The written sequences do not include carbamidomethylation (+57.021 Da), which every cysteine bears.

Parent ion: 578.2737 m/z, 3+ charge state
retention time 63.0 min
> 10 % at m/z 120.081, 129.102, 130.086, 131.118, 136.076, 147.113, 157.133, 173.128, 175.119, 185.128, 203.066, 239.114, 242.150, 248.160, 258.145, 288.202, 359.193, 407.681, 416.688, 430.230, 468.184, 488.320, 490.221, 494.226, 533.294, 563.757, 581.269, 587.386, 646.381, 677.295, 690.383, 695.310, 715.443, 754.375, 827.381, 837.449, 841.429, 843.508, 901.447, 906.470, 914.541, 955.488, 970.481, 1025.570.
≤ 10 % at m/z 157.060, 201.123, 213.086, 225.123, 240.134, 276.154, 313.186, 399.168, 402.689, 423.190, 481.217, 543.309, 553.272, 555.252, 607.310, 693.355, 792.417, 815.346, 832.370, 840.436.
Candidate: HTDNINHFFIAM(ox)EK [99%]
Formula: C77H113N21O23S
Calculated mass: 1731.8039 Da
Precursor mass error: -2.7 ppm
Matched intensity: 45%
Backbone bonds with an ion: 11 of 13
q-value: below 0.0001
Source protein: IQGAP1 (MEDL_1903, A0A8S3PRI4)
Location: 67-80
Species: Mytilus edulis
Order not shown by the fragments: H1-T2, D3-N4
Identified fragments:
m/z 695.310: b6
m/z 129.102: y1-H2O
m/z 147.113: y1
m/z 120.081: immonium F
m/z 690.383: y6-CH4SO
m/z 416.688: b7 2+
m/z 430.230: y4-CH4SO
m/z 837.449: y7-CH4SO
m/z 677.295: b6-H2O
m/z 754.375: y6
m/z 130.086: y1-NH3
m/z 258.145: y2-H2O
m/z 239.114: b2
m/z 359.193: y3-CH4SO
m/z 494.226: y4
m/z 581.269: b5
m/z 563.757: b9 2+
m/z 901.447: y7
m/z 468.184: b4
m/z 490.221: b8 2+
m/z 407.681: b7-H2O 2+
m/z 832.370: b7
m/z 423.190: y3
m/z 553.272: a5
m/z 607.310: y5
m/z 815.346: b7-NH3
m/z 543.309: y5-CH4SO
m/z 276.154: y2
m/z 481.217: b8-H2O 2+

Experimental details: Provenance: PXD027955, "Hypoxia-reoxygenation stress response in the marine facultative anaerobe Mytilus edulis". This sample is of Mytilus edulis origin. Recorded for this sample: material: digestive gland mitochondria; extract: phosphoprotein enrichment; treatment: hypoxia-reoxygenation (10 min anoxia, 15 min reoxygenation). The protease used was trypsin. Mass spectrometer: Q Exactive.